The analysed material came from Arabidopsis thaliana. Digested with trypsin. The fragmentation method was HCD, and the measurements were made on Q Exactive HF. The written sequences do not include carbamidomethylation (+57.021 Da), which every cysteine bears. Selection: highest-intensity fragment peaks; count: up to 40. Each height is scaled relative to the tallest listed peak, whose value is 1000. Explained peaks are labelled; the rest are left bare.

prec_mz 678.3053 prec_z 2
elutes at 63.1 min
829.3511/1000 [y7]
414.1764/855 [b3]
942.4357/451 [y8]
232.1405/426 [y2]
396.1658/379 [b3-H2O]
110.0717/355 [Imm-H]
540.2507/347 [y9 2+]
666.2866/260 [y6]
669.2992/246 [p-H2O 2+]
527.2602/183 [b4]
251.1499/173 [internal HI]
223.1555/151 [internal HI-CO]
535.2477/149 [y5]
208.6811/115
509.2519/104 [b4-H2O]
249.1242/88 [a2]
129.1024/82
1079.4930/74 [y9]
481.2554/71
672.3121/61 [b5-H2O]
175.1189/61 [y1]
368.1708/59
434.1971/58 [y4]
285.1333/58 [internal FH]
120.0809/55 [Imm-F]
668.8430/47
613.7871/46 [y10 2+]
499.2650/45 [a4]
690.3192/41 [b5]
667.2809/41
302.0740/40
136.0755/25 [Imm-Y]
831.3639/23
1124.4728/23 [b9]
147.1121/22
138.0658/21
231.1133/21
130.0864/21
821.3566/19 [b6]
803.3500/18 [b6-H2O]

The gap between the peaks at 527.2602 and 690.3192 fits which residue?
The separation is 163.0590, consistent with tyrosine (Y) at residue mass 163.0633.

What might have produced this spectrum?
EFHIYMTSDGR
Match probability: 0.99

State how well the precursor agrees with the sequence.
Against the calculated m/z of 678.3061, the error is -1.1 ppm.

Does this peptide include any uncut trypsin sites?
No site was missed.

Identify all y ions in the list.
y1, y2, y4, y5, y6, y7, y8, y9 and y10.